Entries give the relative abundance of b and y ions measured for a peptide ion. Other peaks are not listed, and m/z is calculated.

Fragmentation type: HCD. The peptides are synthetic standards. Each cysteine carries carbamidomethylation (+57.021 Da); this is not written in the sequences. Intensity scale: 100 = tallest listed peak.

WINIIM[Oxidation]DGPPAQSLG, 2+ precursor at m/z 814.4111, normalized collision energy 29
189.123 = 54 (y2)
300.171 = 36 (b2)
414.214 = 100 (b3)
527.298 = 65 (b4)
640.382 = 36 (b5)
669.357 = 41 (y7)
787.417 = 35 (b6)
959.466 = 61 (b8)
1224.608 = 29 (b11)

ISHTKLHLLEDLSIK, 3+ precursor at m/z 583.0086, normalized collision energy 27
147.113 = 100 (y1)
201.123 = 45 (b2)
260.197 = 14 (y2)
284.166 = 12 (b5++)
338.182 = 19 (b3)
352.695 = 10 (y6++)
409.237 = 35 (y7++)
409.238 = 35 (b7++)
460.313 = 35 (y4)
465.779 = 52 (y8++)
465.780 = 52 (b8++)
522.322 = 12 (b9++)
534.308 = 21 (y9++)
567.325 = 12 (b5)
590.850 = 13 (y10++)
644.356 = 45 (b11++)
654.898 = 14 (y11++)
700.898 = 28 (b12++)
704.383 = 28 (y6)
705.422 = 55 (y12++)
744.414 = 33 (b13++)
773.951 = 53 (y13++)
817.467 = 92 (y7)
817.467 = 92 (y14++)
817.468 = 92 (b7)
930.551 = 29 (y8)
930.552 = 29 (b8)

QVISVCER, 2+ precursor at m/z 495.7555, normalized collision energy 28
175.119 = 6 (y1)
228.134 = 24 (b2)
282.134 = 1 (y4++)
304.162 = 4 (y2)
325.650 = 4 (y5++)
341.218 = 4 (b3)
382.192 = 12 (y6++)
428.250 = 1 (b4)
464.192 = 40 (y3)
527.319 = 1 (b5)
563.261 = 25 (y4)
650.293 = 100 (y5)
763.377 = 85 (y6)
862.445 = 4 (y7)

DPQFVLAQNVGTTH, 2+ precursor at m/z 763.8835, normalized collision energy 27
156.077 = 19 (y1)
213.087 = 8 (b2)
257.124 = 10 (y2)
341.146 = 45 (b3)
358.172 = 13 (y3)
415.194 = 34 (y4)
470.746 = 2 (y9++)
488.214 = 78 (b4)
514.262 = 13 (y5)
520.280 = 1 (y10++)
587.282 = 74 (b5)
593.814 = 1 (y11++)
628.305 = 23 (y6)
657.844 = 4 (y12++)
700.366 = 33 (b6)
706.370 = 15 (y13++)
756.363 = 26 (y7)
771.404 = 17 (b7)
827.401 = 79 (y8)
899.462 = 5 (b8)
940.485 = 100 (y9)
1013.505 = 3 (b9)
1039.553 = 62 (y10)
1112.573 = 3 (b10)
1169.595 = 3 (b11)
1186.621 = 31 (y11)
1314.680 = 3 (y12)

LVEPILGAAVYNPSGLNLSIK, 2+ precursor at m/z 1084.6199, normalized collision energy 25
213.160 = 11 (b2)
342.202 = 9 (b3)
552.339 = 7 (b5)
574.356 = 7 (y5)
665.423 = 31 (b6)
793.482 = 20 (b8)
864.519 = 24 (b9)
914.022 = 100 (y18++)
928.546 = 51 (y9)
963.587 = 20 (b10)
978.544 = 15 (y19++)
1042.589 = 33 (y10)
1205.652 = 59 (y11)
1240.694 = 9 (b12)
1304.721 = 41 (y12)
1375.758 = 37 (y13)
1446.795 = 18 (y14)
1503.817 = 54 (y15)
1616.901 = 23 (y16)

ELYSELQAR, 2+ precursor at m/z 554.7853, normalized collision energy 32
175.119 = 15 (y1)
243.134 = 17 (b2)
246.156 = 10 (y2)
374.215 = 21 (y3)
406.197 = 2 (b3)
433.722 = 2 (y7++)
487.299 = 41 (y4)
616.341 = 34 (y5)
703.373 = 100 (y6)
866.437 = 82 (y7)
979.521 = 2 (y8)

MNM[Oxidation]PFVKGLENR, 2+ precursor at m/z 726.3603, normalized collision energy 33
175.119 = 8 (y1)
246.091 = 35 (b2)
289.162 = 19 (y2)
393.126 = 18 (b3)
418.204 = 6 (y3)
481.775 = 2 (y8++)
530.301 = 28 (y9++)
531.289 = 3 (y4)
588.310 = 46 (y5)
603.819 = 14 (y10++)
637.247 = 4 (b5)
660.840 = 7 (y11++)
716.405 = 45 (y6)
815.473 = 24 (y7)
962.542 = 14 (y8)
1059.595 = 100 (y9)
1163.559 = 2 (b10)
1206.630 = 4 (y10)

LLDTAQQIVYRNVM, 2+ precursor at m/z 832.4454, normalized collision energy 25
227.175 = 47 (b2)
342.202 = 41 (b3)
443.250 = 26 (b4)
514.287 = 37 (b5)
519.271 = 54 (y4)
642.346 = 23 (b6)
651.364 = 15 (b11++)
682.334 = 100 (y5)
708.386 = 44 (b12++)
757.920 = 32 (b13++)
770.404 = 33 (b7)
781.403 = 85 (y6)
883.488 = 20 (b8)
894.487 = 47 (y7)
982.557 = 16 (b9)
1022.545 = 50 (y8)
1150.604 = 52 (y9)
1221.641 = 23 (y10)
1322.688 = 20 (y11)
1437.715 = 38 (y12)

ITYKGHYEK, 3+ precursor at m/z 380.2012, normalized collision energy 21
147.113 = 3 (y1)
215.139 = 8 (b2)
381.201 = 6 (y6++)
439.219 = 3 (y3)
462.732 = 45 (y7++)
496.745 = 1 (b8++)
513.256 = 100 (y8++)
633.299 = 10 (y5)
761.394 = 7 (y6)

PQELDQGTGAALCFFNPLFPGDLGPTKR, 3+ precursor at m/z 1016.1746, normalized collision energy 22
175.119 = 12 (y1)
226.119 = 66 (b2)
336.214 = 13 (y6++)
355.161 = 41 (b3)
468.245 = 42 (b4)
470.764 = 58 (y9++)
501.314 = 3 (y4)
544.298 = 29 (y10++)
558.336 = 9 (y5)
583.272 = 65 (b5)
649.367 = 72 (y12++)
671.420 = 43 (y6)
706.388 = 26 (y13++)
711.331 = 26 (b6)
768.352 = 5 (b7)
779.922 = 10 (y14++)
843.468 = 5 (y8)
853.457 = 7 (y15++)
869.400 = 14 (b8)
926.421 = 8 (b9)
933.472 = 15 (y16++)
940.521 = 100 (y9)
990.014 = 10 (y17++)
997.458 = 25 (b10)
1025.533 = 17 (y18++)
1061.051 = 4 (y19++)
1068.496 = 12 (b11)
1087.589 = 22 (y10)
1089.562 = 16 (y20++)
1140.086 = 9 (y21++)
1168.596 = 33 (y22++)
1181.580 = 15 (b12)
1200.674 = 6 (y11)
1232.626 = 23 (y23++)
1290.139 = 27 (y24++)
1297.726 = 25 (y12)
1341.610 = 7 (b13)
1346.681 = 14 (y25++)
1411.203 = 35 (y26++)
1488.679 = 4 (b14)
1635.747 = 4 (b15)
1749.790 = 9 (b16)

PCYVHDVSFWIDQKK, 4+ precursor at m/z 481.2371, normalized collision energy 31
147.113 = 13 (y1)
202.137 = 6 (y3++)
258.091 = 9 (b2)
259.650 = 5 (y4++)
275.208 = 14 (y2)
316.192 = 11 (y5++)
329.144 = 13 (b5++)
386.658 = 35 (b6++)
403.266 = 18 (y3)
409.232 = 6 (y6++)
421.154 = 8 (b3)
436.192 = 23 (b7++)
468.242 = 3 (y11+++)
479.708 = 55 (b8++)
482.766 = 2 (y7++)
501.265 = 8 (y12+++)
518.293 = 100 (y4)
520.222 = 9 (b4)
526.282 = 5 (y8++)
553.242 = 12 (b9++)
555.619 = 2 (y13+++)
575.816 = 2 (y9++)
608.963 = 4 (y14+++)
631.377 = 55 (y5)
633.330 = 4 (y10++)
646.282 = 8 (b10++)
657.281 = 3 (b5)
701.859 = 3 (y11++)
772.308 = 4 (b6)
817.457 = 11 (y6)
871.377 = 6 (b7)
958.409 = 7 (b8)
964.525 = 2 (y7)
1051.557 = 2 (y8)
1105.477 = 13 (b9)